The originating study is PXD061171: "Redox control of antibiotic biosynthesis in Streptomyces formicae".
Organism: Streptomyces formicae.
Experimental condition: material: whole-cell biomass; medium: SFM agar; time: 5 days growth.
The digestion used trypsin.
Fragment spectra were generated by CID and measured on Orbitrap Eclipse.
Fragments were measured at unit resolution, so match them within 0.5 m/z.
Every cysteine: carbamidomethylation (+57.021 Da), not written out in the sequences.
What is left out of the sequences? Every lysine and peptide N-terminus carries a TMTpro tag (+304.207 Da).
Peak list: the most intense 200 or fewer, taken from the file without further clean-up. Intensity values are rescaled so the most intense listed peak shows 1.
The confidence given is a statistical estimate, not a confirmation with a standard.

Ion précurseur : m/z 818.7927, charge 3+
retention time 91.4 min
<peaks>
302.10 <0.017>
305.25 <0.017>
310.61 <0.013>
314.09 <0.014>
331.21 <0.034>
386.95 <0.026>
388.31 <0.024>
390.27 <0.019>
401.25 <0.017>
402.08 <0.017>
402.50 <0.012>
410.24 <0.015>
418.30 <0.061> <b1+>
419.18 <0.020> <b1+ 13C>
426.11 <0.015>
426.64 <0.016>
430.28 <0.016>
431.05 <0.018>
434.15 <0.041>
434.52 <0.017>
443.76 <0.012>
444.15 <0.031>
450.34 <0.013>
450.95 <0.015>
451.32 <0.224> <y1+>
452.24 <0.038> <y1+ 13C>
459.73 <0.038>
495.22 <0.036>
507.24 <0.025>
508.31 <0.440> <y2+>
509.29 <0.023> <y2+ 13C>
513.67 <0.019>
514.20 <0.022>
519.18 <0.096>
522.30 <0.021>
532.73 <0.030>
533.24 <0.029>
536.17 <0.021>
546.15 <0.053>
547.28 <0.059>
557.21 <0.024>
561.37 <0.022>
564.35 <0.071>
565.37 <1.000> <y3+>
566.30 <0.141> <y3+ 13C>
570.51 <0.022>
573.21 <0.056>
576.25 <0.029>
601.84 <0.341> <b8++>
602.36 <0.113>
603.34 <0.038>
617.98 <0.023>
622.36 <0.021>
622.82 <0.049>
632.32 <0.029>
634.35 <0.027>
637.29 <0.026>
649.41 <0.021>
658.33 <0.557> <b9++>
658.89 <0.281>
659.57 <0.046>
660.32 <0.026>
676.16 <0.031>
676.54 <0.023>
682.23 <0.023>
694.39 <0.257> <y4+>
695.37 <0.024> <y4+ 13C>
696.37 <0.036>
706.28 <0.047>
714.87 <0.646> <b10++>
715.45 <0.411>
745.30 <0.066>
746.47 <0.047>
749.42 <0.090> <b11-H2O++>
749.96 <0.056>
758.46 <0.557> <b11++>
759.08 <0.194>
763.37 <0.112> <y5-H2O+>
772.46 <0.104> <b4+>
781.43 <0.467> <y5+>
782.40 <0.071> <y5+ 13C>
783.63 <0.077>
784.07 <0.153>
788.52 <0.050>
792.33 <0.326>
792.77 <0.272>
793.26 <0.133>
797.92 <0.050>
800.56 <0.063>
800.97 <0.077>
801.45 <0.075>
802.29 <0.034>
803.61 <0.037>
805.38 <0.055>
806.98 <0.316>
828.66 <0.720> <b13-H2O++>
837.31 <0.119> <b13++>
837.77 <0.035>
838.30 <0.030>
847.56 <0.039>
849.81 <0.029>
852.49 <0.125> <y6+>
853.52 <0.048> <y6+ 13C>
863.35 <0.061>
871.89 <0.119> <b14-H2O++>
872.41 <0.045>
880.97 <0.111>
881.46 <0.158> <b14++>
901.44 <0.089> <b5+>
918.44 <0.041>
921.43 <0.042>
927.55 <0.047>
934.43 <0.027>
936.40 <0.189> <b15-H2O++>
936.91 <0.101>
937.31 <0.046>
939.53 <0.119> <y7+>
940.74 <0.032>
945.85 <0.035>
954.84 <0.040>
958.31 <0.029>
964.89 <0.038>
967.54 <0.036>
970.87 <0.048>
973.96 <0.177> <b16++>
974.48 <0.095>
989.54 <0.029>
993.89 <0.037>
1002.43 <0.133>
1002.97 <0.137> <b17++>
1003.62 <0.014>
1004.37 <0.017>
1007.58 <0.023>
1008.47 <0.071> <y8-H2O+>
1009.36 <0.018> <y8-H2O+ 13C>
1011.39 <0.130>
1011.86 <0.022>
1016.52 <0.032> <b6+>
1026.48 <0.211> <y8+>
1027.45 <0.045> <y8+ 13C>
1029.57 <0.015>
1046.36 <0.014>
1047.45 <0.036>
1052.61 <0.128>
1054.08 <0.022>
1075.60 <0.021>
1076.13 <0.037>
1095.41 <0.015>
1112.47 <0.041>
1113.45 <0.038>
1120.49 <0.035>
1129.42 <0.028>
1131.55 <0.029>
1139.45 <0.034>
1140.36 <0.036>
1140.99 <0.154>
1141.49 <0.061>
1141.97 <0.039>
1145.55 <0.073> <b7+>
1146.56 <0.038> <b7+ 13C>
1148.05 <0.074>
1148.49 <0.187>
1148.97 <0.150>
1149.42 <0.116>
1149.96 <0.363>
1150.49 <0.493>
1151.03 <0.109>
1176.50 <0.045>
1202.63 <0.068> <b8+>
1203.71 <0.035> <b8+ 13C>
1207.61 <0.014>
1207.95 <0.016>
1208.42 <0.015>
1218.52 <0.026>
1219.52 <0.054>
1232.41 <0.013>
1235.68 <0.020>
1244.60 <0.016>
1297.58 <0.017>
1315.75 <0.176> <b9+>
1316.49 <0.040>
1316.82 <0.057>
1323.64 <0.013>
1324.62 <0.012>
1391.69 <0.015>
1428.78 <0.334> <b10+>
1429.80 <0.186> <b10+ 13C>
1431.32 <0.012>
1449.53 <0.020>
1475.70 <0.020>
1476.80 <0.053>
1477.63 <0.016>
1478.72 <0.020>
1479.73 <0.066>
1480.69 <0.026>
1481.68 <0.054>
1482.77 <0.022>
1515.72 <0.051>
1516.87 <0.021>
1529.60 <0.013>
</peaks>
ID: LQLLEDEGLISSASEGGK (99%)
Mass error: +2.1 ppm | Explained intensity: 49% | Bonds covered: 15 of 17 | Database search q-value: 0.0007 | Source protein: Transcriptional regulator, PadR family (KY5_1097c, A0A291Q3Q1) | Residues: 29-46 | Protein's organism: Streptomyces formicae | Precursor neutral mass: 2453.356 Da | Order taken from the database: Q2-L4